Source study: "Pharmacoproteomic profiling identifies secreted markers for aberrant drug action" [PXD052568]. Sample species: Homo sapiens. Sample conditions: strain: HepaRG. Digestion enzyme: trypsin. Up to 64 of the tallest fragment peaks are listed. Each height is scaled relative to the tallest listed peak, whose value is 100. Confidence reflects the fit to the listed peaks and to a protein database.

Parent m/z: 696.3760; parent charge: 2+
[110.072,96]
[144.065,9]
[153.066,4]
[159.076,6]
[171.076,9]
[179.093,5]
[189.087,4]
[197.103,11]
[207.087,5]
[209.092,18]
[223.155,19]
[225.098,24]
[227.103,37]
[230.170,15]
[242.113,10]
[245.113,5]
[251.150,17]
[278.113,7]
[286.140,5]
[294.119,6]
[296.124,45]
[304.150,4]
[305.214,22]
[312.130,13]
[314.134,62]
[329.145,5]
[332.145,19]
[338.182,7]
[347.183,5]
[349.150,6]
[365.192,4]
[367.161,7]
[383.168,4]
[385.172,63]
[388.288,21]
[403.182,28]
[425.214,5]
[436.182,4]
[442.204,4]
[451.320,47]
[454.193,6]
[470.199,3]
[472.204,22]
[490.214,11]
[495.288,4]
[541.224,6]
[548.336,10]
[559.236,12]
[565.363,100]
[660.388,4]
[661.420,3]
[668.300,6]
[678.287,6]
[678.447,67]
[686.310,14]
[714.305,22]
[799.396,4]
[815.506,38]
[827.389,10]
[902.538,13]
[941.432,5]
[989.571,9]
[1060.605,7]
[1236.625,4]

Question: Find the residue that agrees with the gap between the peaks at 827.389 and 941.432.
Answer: The match is asparagine (N): gap 114.043, residue mass 114.043.

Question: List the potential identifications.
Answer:
1. [+42.0106]-TTSASSHLNK[+304.2071] [99%]

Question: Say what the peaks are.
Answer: 565.36 is y2 | 110.07 is immonium H | 678.45 is y3 | 385.17 is b4-H2O | 314.13 is b3-H2O | 451.32 is y1 | 815.51 is y4 | 227.10 is b2-H2O | 403.18 is b4 | 225.10 is internal SH | 714.31 is b7 | 472.20 is b5-H2O | 305.21 is intact tag | 332.15 is b3 | 223.16 is internal HL-CO | 251.15 is internal HL | 686.31 is a7 | 312.13 is internal SSH | 902.54 is y5 | 559.24 is b6-H2O | 490.21 is b5 | 197.10 is internal SH-CO | 827.39 is b8 | 548.34 is y2-NH3 | 144.07 is b1 | 171.08 is internal TS-H2O | 989.57 is y6 | 338.18 is internal SHL | 1060.61 is y7 | 159.08 is internal SA | 294.12 is internal SSH-H2O | 941.43 is b9 | 207.09 is internal SH-H2O | 245.11 is b2 | 425.21 is internal SSHL | 304.15 is a3 | 365.19 is internal HLN | 495.29 is y6^2 | 383.17 is internal ASSH | 189.09 is internal TS | 799.40 is a8 | 661.42 is y3-NH3